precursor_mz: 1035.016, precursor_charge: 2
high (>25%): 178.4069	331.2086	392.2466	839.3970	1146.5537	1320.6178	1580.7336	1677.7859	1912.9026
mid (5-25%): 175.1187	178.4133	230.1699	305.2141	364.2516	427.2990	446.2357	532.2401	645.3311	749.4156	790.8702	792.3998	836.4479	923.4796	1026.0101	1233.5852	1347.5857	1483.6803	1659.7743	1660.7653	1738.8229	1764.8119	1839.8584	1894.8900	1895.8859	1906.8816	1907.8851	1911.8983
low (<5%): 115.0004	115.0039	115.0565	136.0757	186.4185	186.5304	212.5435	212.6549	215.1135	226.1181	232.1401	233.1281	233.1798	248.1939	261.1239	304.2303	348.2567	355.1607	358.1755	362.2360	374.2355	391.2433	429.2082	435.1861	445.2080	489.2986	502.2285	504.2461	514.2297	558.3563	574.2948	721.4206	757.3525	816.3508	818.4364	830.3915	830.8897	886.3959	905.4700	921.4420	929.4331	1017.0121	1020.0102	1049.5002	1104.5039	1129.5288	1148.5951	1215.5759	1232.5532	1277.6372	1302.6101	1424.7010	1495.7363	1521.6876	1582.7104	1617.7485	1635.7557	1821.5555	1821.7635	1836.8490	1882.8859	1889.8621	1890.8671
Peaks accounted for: 175.1187 is y(1)+ +R, 232.1401 is y(2)+ +G, 331.2086 is y(3)+ +V, 446.2357 is y(4)+ +D, 574.2948 is y(5)+ +Q, 645.3311 is y(6)+ +A, 792.3998 is y(7)+ +F, 921.4420 is y(8)+ +E, 1049.5002 is y(9)+ +Q, 1146.5537 is y(10)+ +P, 1233.5852 is y(11)+ +S, 1320.6178 is y(12)+ +S, 1483.6803 is y(13)+ +Y, 1580.7336 is y(14)+ +P, 790.8702 is y(14)++, 1677.7859 is y(15)+ +P, 839.3970 is y(15)++, 392.2466 is b(1)+ +(tmtpro)-S, 489.2986 is b(2)+ +P, 749.4156 is b(4)+ +PY, 836.4479 is b(5)+ +S, 923.4796 is b(6)+ +S, 1148.5951 is b(8)+ +PQ, 1277.6372 is b(9)+ +E, 1424.7010 is b(10)+ +F, 1495.7363 is b(11)+ +A, 1738.8229 is b(13)+ +QD, 215.1135 is y(2)-NH3+, 429.2082 is y(4)-NH3+, 1129.5288 is y(10)-NH3+, 1215.5759 is y(11)-H2O+, 1302.6101 is y(12)-H2O+, 1659.7743 is y(15)-H2O+, 1660.7653 is y(15)-NH3+, 830.3915 is y(15)-H2O++, 830.8897 is y(15)-NH3++, 818.4364 is b(5)-H2O+, 905.4700 is b(6)-H2O+, 364.2516 is a(1)+, 558.3563 is a(3)+, 721.4206 is a(4)+, 1026.0101 is parent-H2O++, 226.1181 is int. PQ, 233.1281 is int. PY-CO, 261.1239 is int. PY, 355.1607 is int. PQE, 358.1755 is int. PPY, 435.1861 is int. PYSS, 445.2080 is int. PPYS, 502.2285 is int. PQEF, 532.2401 is int. PPYSS, 136.0757 is imm. Y, 305.2141 is cleaved tag
Best match: (tmtpro)-SPPYSSPQEFAQDVGR
How sure: very high, 99%
Elemental formula: C85[13C]7H138N22[15N]2O30
Calculated monoisotopic mass: 2068.0186 Da
Neutral mass: 2068.017 Da

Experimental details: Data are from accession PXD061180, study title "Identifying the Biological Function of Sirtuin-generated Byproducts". Organism: Homo sapiens. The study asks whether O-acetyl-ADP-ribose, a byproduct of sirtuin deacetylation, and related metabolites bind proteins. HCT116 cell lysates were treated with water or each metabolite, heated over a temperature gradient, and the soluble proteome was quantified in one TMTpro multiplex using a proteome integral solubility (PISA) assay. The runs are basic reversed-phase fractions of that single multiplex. Sample details: strain: HCT116; material: cell lysate; extract: soluble fraction after 48-58 °C heat gradient; multiplexed treatments: water control, O-acetyl-ADP-ribose, ADP-ribose, nicotinamide, NAD, AMP (1 mM each). Proteins were digested with trypsin. Instrument used: Orbitrap Fusion Lumos. Fragmentation used: HCD.